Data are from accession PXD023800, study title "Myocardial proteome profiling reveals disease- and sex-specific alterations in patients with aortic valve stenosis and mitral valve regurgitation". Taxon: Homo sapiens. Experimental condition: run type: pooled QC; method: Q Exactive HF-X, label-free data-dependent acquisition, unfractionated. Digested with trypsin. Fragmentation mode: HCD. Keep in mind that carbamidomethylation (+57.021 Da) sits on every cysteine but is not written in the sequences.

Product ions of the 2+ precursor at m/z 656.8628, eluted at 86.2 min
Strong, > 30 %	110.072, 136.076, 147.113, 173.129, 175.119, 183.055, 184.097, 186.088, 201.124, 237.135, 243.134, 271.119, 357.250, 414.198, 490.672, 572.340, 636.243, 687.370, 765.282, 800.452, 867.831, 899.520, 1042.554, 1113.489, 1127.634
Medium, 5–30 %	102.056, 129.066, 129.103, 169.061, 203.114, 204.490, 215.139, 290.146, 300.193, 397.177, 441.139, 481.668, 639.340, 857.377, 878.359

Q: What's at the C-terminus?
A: Residue: lysine (K).

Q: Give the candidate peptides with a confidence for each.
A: GQK[+100.0160]VLDSGAPIK
Reliability: high

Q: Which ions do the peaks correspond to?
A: 147.11 is y1, 357.25 is y3, 572.34 is y6, 687.37 is y7, 800.45 is y8, 899.52 is y9, 1127.63 is y10, 186.09 is b2, 414.20 is b3, 129.10 is y1-H2O, 169.06 is b2-NH3, 397.18 is b3-NH3